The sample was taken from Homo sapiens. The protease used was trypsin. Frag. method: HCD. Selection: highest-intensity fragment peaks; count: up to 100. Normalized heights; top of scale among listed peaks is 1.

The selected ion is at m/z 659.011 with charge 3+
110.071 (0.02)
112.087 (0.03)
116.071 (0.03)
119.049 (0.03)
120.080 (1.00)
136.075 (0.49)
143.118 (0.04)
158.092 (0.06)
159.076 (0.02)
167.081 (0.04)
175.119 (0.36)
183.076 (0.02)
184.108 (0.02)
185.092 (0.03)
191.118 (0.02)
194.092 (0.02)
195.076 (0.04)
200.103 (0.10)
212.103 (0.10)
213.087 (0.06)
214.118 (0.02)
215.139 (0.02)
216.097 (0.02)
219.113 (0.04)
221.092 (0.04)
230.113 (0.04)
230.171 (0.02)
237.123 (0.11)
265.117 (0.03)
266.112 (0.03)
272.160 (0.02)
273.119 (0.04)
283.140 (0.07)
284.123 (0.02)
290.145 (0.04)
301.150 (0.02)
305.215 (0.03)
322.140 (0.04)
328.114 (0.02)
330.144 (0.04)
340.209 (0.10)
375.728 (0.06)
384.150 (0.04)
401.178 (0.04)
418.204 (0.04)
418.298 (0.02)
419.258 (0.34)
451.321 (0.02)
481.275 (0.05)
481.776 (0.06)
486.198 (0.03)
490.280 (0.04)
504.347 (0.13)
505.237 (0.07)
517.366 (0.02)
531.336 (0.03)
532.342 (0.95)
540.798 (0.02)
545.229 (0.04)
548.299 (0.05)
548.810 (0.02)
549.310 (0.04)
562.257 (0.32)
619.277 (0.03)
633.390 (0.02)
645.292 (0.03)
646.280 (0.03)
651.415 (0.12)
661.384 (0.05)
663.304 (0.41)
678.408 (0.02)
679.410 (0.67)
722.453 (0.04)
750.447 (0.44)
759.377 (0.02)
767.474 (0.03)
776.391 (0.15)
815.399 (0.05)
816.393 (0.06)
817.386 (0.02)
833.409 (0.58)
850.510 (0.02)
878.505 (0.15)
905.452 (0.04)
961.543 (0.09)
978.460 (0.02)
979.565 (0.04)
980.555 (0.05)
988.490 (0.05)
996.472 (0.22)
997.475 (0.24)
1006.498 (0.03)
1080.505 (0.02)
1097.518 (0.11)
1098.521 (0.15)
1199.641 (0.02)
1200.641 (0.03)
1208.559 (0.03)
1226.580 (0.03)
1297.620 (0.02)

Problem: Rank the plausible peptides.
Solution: [+304.2071]-NLFAQTYGLTGSQDR (high)

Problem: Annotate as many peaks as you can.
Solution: y1 175.119, y2 290.145, y3 418.204, y4 505.237, y5 562.257, y6 663.304, y7 776.391, y8 833.409, y9 996.472, y10 1097.518, b1 419.258, b2 532.342, b3 679.410, b4 750.447, b5 878.505, b6 979.565, b8 1199.641, y1-NH3 158.092, y2-NH3 273.119, y3-NH3 401.178, y5-NH3 545.229, y6-H2O 645.292, y6-NH3 646.280, y8-H2O 815.399, y8-NH3 816.393, y9-H2O 978.460, y10-NH3 1080.505, y11-NH3 1208.559, b6-H2O 961.543, a2 504.347, a3 651.415, a4 722.453, a5 850.510, internal-TG 159.076, internal-FA-CO 191.118, internal-AQ 200.103, internal-QT-H2O 212.103, internal-LT 215.139, internal-SQ 216.097, internal-FA 219.113, internal-YG 221.092, internal-QT 230.113, internal-TY-CO 237.123, internal-TY 265.117, internal-GLT 272.160, internal-AQT-H2O 283.140, internal-AQT 301.150, internal-TYG 322.140, immonium R-NH3 112.087, immonium F 120.080, immonium Y 136.075, cleaved tag 305.215, y9 isotope 997.475, y10 isotope 1098.521, b8 isotope 1200.641

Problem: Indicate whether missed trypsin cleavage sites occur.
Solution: There are none.

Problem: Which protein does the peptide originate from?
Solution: Ubiquitin-like modifier-activating enzyme 1 (UBA1, P22314), residues 770 to 784.